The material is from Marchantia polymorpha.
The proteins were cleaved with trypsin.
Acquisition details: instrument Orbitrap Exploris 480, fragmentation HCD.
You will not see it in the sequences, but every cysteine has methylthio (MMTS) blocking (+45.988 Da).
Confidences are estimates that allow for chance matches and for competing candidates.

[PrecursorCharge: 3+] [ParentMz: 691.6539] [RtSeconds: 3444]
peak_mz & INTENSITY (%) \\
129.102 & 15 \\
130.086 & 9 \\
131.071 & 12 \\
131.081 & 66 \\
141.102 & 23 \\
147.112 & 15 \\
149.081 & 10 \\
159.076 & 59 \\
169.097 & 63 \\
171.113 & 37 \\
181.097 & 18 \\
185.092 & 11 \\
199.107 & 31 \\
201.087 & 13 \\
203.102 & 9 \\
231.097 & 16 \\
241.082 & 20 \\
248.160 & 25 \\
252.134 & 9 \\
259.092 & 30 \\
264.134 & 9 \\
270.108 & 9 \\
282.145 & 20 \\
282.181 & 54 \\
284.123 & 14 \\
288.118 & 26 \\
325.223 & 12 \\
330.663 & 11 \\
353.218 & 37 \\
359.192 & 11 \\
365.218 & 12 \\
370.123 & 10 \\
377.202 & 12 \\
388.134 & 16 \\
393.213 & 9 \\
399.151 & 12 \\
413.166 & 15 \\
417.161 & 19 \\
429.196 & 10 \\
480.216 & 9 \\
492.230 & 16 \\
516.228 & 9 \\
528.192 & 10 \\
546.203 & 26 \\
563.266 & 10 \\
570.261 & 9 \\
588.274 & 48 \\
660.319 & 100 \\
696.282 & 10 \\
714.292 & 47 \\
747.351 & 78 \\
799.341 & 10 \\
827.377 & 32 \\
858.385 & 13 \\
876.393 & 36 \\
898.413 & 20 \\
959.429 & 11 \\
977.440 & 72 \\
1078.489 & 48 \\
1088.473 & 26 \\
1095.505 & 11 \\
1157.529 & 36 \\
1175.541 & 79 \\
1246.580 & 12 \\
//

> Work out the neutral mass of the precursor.
The value is 2071.940 Da, the product of (m/z − 1.00728) and 3.

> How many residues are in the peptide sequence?
It has 20 residues.

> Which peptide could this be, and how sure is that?
SAEEEPALAPTTESPADETK
How sure: confident, 99%

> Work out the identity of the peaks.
{"147.112": "y1", "248.160": "y2", "377.202": "y3", "492.230": "y4", "563.266": "y5", "660.319": "y6", "330.663": "y6++", "747.351": "y7", "876.393": "y8", "977.440": "y9", "1078.489": "y10", "1175.541": "y11", "588.274": "y11++", "1246.580": "y12", "159.076": "b2", "288.118": "b3", "417.161": "b4", "546.203": "b5", "714.292": "b7", "827.377": "b8", "898.413": "b9", "129.102": "y1-H2O", "130.086": "y1-NH3", "359.192": "y3-H2O", "858.385": "y8-H2O", "959.429": "y9-H2O", "480.216": "y9-H2O++", "1157.529": "y11-H2O", "270.108": "b3-H2O", "399.151": "b4-H2O", "528.192": "b5-H2O", "696.282": "b7-H2O", "131.081": "a2", "141.102": "int(PA-CO)", "169.097": "int(PA)", "171.113": "int(PT-CO)", "181.097": "int(PT-H2O)", "185.092": "int(SP)", "199.107": "int(PT)", "201.087": "int(AE)", "203.102": "int(TT)", "231.097": "int(TE)", "241.082": "int(EE-H2O)", "259.092": "int(EE)", "282.181": "int(PAL)", "284.123": "int(PAD)", "353.218": "int(PALA)", "370.123": "int(EEE-H2O)", "388.134": "int(EEE)", "413.166": "int(PADE)", "429.196": "int(PTTE)", "516.228": "int(PTTES)"}

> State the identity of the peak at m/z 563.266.
At m/z 563.266 the ion is y5, which denotes the last 5 residues (ADETK), charge 1+.

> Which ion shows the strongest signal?
The peak at m/z 660.319 belongs to y6, i.e. the last 6 residues (PADETK), charge 1+.